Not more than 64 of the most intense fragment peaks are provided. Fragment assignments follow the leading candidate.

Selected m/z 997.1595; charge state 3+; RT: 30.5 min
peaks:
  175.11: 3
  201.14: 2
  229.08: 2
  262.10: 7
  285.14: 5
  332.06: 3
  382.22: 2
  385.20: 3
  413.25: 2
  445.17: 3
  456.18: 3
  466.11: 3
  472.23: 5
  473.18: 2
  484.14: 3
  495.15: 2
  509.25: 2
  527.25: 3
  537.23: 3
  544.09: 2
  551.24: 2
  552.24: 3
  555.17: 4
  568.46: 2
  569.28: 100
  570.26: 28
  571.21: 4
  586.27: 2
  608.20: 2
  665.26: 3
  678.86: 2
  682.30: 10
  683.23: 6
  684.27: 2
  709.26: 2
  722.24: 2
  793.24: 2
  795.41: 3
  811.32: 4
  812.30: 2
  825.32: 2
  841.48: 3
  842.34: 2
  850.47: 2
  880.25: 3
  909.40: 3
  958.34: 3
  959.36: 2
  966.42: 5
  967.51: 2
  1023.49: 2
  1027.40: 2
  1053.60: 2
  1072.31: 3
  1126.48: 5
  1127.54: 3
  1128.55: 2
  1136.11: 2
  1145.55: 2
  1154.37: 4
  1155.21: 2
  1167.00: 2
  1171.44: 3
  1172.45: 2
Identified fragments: 175.11: y1 +R, 262.10: y2 +S, 472.23: y4 +PL, 569.28: y5 +P, 285.14: y5 2+, 682.30: y6 +L, 795.41: y7 +L, 909.40: y8 +N, 966.42: y9 +G, 1126.48: y10 +C(cam), 413.25: b6, 484.14: b7 +A, 555.17: b8 +A, 811.32: b12, 958.34: b13 +F, 1072.31: b14 +N, 1171.44: b15 +V, 586.27: b15 2+, 678.86: b17 2+ +NA, 551.24: y5-H2O, 552.24: y5-NH3, 466.11: b7-H2O, 456.18: a7, 473.18: y4 isotope, 570.26: y5 isotope, 812.30: b12 isotope, 959.36: b13 isotope, 967.51: y9 isotope, 1127.54: y10 isotope, 1172.45: b15 isotope
Proposed sequence: AGLGGGAAGAGAFNVNAN(deam)QTYC(cam)GNLLPPLSR
Assignment confidence: 40%
Other possibilities: AGLGGGAAGAGAFNVN(deam)ANQTYC(cam)GNLLPPLSR (prob. 15%); AGLGGGAAGAGAFNVNANQTYC(cam)GNLLPPLSR picked at isotope +1 (prob. 10%); AGLGGGAAGAGAFNVNANQ(deam)TYC(cam)GNLLPPLSR (prob. 10%); another sequence or form (prob. 25%)

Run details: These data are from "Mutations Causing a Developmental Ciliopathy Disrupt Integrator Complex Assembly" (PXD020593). Species listed for the study: Drosophila melanogaster and Homo sapiens. Conditions of this sample: strain: S2. The peptides result from digestion with trypsin. Source instrument: Orbitrap Fusion. Fragments were measured at unit resolution, so match them within 0.5 m/z.